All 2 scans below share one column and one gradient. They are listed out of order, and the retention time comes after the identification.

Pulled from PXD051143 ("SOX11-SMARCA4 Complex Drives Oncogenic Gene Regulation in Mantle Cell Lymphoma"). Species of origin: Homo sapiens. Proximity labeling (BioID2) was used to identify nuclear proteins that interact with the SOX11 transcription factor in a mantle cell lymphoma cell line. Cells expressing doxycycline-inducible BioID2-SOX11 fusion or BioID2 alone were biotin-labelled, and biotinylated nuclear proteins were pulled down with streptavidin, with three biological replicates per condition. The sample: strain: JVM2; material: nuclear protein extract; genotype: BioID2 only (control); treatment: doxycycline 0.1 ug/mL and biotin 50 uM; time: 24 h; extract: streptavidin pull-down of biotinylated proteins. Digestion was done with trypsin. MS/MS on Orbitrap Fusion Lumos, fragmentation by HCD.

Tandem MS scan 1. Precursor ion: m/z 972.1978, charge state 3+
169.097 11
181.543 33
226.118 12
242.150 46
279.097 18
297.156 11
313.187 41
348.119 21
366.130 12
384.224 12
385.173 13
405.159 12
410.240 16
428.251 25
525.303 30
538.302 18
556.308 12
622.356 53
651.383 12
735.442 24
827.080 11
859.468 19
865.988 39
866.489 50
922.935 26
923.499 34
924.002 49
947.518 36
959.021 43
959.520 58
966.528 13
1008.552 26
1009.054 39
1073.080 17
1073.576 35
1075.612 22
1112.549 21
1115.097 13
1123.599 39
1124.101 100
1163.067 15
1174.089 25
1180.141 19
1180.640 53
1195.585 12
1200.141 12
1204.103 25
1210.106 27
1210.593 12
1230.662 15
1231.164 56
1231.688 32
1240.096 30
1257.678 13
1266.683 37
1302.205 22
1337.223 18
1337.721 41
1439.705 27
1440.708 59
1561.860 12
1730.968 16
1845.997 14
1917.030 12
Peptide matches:
- LQAAATLTEVAN(+0.98)GIESLGVKPDLPPPPSK (secure)
Fragment matches: 242.15 b2; 313.19 b3; 384.22 b4; 410.24 y4-H2O; 428.25 y4; 525.30 y5; 556.31 b6; 622.36 y6; 651.38 b7-H2O; 735.44 y7; 865.99 y17^2; 866.49 y17^2 isotope; 923.50 y18^2; 924.00 y18^2 isotope; 947.52 y9; 959.02 y19^2; 959.52 y19^2 isotope; 966.53 precursor-NH3^3; 1008.55 y20^2; 1009.05 y20^2 isotope; 1073.08 y21^2; 1073.58 y21^2 isotope; 1075.61 y10; 1123.60 y22^2; 1124.10 y22^2 isotope; 1180.14 y23^2; 1230.66 y24^2; 1257.68 y25-NH3^2; 1337.22 y27^2; 1337.72 y27^2 isotope; 1730.97 y17; 1846.00 y18; 1917.03 y19
Eluted at 58.7 min

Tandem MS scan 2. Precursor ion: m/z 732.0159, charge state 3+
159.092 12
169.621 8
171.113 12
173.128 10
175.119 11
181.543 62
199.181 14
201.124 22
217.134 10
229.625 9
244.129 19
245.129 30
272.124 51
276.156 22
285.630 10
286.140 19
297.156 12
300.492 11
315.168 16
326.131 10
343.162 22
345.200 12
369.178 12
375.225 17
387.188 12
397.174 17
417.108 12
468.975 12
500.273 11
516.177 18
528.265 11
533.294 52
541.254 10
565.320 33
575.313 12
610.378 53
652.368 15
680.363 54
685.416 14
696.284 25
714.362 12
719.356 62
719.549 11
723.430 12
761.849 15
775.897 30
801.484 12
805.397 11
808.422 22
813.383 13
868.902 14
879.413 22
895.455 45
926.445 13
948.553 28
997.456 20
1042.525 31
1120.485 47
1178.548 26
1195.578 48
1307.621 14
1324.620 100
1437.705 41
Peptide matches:
- GDVAEGDLIEH(+15.99)FSQFGTVEK (probable)
Fragment matches: 171.11 int. VA; 173.13 int. TV-CO; 201.12 int. TV; 244.13 a3; 272.12 b3; 276.16 y2; 286.14 int. DVA; 315.17 a4; 343.16 b4; 375.23 y3; 387.19 int. GTVE; 533.29 y5; 680.36 y6; 719.36 y12^2; 775.90 y13^2; 808.42 y7; 895.46 y8; 926.45 y16^2; 1042.53 y9; 1178.55 y10-NH3; 1195.58 y10; 1324.62 y11; 1437.71 y12
Eluted at 81.3 min